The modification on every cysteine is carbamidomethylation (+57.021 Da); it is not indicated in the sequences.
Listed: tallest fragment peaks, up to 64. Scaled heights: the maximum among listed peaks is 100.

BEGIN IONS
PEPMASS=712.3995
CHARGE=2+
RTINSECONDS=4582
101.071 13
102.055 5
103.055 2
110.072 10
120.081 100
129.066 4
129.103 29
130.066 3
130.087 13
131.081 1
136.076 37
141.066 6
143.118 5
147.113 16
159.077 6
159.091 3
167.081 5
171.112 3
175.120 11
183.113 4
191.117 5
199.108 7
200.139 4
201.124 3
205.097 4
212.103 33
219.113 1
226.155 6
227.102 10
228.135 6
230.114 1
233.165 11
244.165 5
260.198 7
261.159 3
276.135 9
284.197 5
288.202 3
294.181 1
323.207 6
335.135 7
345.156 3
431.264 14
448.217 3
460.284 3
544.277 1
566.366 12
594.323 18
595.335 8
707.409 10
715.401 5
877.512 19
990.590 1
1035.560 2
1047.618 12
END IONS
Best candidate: ASAFGLGLIYGNIK [99%]
Mods: none | Elemental formula: C67H106N16O18 | Calculated monoisotopic mass: 1422.7871 Da | Precursor error: -1.9 ppm | Intensity explained: 72% | Backbone bonds with an ion: 10 of 13 | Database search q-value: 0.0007 | Order taken from the database: A1-S2, G7-L8, G11-N12
Annotation: 147.11 y1; 260.20 y2; 431.26 y4; 594.32 y5; 707.41 y6; 877.51 y8; 990.59 y9; 1047.62 y10; 159.08 b2; 230.11 b3; 129.10 y1-H2O; 130.09 y1-NH3; 141.07 b2-H2O; 212.10 b3-H2O; 131.08 a2; 143.12 int GL-CO; 171.11 int GL; 191.12 int AF-CO; 200.14 int NI-CO; 205.10 int FG; 219.11 int AF; 228.14 int NI; 276.14 int AFG; 284.20 int LGL; 335.14 int YGN; 448.22 int IYGN; 120.08 imm. F; 136.08 imm. Y

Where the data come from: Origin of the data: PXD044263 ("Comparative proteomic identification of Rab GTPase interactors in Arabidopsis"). Origin (species): Arabidopsis thaliana. Digestion of the proteins employed trypsin. Analysis was carried out on Q Exactive.